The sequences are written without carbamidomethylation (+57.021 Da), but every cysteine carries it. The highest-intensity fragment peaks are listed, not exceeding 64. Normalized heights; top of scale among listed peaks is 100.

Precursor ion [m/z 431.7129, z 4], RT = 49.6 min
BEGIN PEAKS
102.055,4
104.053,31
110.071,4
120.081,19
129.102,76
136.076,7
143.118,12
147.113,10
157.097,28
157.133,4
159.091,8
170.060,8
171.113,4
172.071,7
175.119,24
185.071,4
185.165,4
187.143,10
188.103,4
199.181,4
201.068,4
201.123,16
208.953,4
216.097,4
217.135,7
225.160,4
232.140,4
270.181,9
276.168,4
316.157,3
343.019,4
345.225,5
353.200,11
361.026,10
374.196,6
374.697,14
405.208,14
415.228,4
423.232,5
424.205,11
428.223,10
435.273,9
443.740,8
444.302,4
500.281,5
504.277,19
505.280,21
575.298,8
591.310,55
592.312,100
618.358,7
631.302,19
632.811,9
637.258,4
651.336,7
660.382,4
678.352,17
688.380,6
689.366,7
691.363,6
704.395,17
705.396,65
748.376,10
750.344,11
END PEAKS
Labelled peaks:
* 175.12 = y(1) +R
* 276.17 = y(2) +T
* 405.21 = y(3) +E
* 631.30 = y(5) +PE
* 316.16 = y(5)(2+)
* 575.30 = y(9)(2+)
* 632.81 = y(10)(2+) +D
* 102.06 = E immonium
* 104.05 = M immonium
* 120.08 = F immonium
Match: MNTLDFDKKPEETR
Posterior probability: 99%
Other candidates: -
PTMs: none
Molecular formula: C73H118N20O26S
Theoretical neutral mass: 1722.8247 Da
Cleavages seen: 6 of 13
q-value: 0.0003
From protein: tRNA-specific 2-thiouridylase MnmA (mnmA, A0A8G2MPA4)
Probable second peptide in the scan: GVISVTER (2+, m/z 430.75): b(2) 157.10, b(3) 270.18, y(4) 504.28, y(5) 591.31, y(6) 704.40

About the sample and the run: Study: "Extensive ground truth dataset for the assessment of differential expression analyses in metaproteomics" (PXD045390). Proteins were digested with trypsin. Precursors were fragmented using HCD; instrument: Orbitrap Exploris 480.